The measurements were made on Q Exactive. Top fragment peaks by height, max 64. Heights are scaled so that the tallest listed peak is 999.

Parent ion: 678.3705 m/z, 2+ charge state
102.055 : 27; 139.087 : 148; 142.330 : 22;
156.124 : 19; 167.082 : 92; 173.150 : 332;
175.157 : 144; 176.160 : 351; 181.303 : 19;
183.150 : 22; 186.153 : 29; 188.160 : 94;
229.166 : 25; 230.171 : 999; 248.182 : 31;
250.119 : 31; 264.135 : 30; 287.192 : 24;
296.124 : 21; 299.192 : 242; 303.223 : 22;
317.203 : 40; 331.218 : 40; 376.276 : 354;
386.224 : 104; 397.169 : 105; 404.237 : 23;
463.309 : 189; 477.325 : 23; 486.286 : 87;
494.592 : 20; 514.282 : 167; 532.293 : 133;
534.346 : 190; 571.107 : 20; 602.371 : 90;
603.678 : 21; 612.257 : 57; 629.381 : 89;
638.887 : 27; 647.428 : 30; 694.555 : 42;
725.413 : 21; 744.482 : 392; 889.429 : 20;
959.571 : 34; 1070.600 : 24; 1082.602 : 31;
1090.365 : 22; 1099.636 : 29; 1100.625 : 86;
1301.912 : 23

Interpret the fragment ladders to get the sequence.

The precursor ion at m/z 678.3705 carries charge 2+, so its neutral mass is 1354.726 Da.

y ions, from the C-terminus, starting at water plus a proton (19.018):
y1 376.276: +357.258 = K(+229.16)
y2 463.309: +87.033 = S
y3 534.346: +71.037 = A
y4 647.428: +113.082 = L/I
y5 744.482: +97.054 = P
y7 959.571: +215.089 = tentatively N + T, or Q + S, order unknown
Subtract the last y ion from the whole peptide (MH+): 396.16 = S(+79.97) with the terminal +229.16

The b series is read from the N-terminus and starts from a proton (1.007):
b1 397.169: +396.162 = S(+79.97) with the terminal +229.16
b3 612.257: +215.088 = tentatively N + T, or Q + S, order unknown

What the steps support is (+229.16)-S(+79.97)[215.088]PLASK(+229.16); they leave the rest open. L is written for L/I.

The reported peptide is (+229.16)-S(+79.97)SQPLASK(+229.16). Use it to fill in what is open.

215.088 Da is SQ, whose residues add up to 215.091.
Peptide mass: 1354.726 Da (calculated).

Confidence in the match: 0.98
Assigned peaks: 376.276: y1 | 463.309: y2 | 534.346: y3 | 647.428: y4 | 744.482: y5 | 959.571: y7 | 397.169: b1 | 612.257: b3 | 386.224: b2-H3PO4 | 514.282: b3-H3PO4 | 629.381: prec-H3PO4^2 | 230.171: whole tag